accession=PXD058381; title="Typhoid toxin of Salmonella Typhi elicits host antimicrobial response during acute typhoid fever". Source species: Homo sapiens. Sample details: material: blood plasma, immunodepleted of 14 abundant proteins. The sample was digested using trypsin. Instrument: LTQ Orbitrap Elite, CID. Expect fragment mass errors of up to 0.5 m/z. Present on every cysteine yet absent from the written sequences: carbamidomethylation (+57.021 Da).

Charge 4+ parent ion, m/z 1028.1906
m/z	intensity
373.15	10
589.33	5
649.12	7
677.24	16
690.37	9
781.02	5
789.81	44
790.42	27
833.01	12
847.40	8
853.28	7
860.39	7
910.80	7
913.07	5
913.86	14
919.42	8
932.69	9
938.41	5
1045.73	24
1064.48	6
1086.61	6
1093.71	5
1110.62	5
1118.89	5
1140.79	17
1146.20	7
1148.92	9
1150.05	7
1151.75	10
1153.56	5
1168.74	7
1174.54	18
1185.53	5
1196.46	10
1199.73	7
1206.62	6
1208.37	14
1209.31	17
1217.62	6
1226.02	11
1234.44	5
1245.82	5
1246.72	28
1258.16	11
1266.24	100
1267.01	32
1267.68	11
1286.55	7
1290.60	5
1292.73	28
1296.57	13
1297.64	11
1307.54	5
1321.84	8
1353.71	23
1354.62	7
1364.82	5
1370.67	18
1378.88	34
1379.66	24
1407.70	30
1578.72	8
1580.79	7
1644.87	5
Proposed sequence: FSPATHPSEGLEENYCRNPDNDPQGPWCYTTDPEK via the M+1 peak
Confidence: uncertain, 55%
Not ruled out: FSPATHPSEGLEENYCRN[Deamidated]PDNDPQGPWCYTTDPEK [outside chance, 15%]; FSPATHPSEGLEENYCRNPDN[Deamidated]DPQGPWCYTTDPEK [outside chance, 10%]; something unlisted [outside chance, 20%]
Neutral mass: 4108.733 Da (M+1 peak)
Fragment matches (top candidate): y3 373.15, y5 589.33, y6 690.37, y7 853.28, y10 1296.57, y11 1353.71, y11 2+ 677.24, y13 1578.72, y13 2+ 789.81, y14 2+ 847.40, b18 2+ 1045.73, b20 2+ 1151.75, b22 2+ 1266.24, b24 2+ 1378.88, b29 3+ 1140.79, b30 3+ 1174.54, b34 3+ 1321.84, y10 13C 1297.64, y11 13C 1354.62